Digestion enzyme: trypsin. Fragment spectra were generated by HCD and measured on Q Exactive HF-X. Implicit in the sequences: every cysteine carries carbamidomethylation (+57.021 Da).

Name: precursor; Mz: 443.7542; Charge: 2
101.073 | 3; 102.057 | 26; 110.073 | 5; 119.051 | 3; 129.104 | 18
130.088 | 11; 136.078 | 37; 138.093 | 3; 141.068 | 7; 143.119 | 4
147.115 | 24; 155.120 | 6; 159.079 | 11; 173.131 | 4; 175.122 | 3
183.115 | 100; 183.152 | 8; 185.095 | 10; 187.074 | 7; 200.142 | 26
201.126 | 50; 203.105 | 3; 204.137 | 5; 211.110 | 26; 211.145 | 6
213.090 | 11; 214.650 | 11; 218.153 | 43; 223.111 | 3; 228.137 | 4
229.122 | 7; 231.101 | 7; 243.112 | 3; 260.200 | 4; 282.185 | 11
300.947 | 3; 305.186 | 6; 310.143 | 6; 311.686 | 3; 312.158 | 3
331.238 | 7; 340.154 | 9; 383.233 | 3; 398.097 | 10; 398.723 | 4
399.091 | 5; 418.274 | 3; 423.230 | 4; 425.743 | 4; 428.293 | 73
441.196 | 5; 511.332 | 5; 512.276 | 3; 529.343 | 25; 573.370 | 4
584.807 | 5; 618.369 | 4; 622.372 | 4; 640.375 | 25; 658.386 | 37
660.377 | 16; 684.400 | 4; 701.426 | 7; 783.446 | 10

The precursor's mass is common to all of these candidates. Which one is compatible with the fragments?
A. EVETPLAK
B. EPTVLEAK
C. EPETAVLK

Best fit: A

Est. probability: 0.99
Fragment annotation: 102.057 is a1, 129.104 is y1-H2O, 130.088 is y1-NH3, 147.115 is y1, 183.152 is int PL-CO, 200.142 is y2-H2O, 201.126 is a2, 203.105 is int ET-CO, 211.110 is b2-H2O, 211.145 is int PL, 213.090 is int ET-H2O, 214.650 is y4++, 218.153 is y2, 229.122 is b2, 231.101 is int ET, 282.185 is int PLA, 331.238 is y3, 340.154 is b3-H2O, 383.233 is int TPLA, 428.293 is y4, 511.332 is y5-H2O, 529.343 is y5, 640.375 is y6-H2O, 658.386 is y6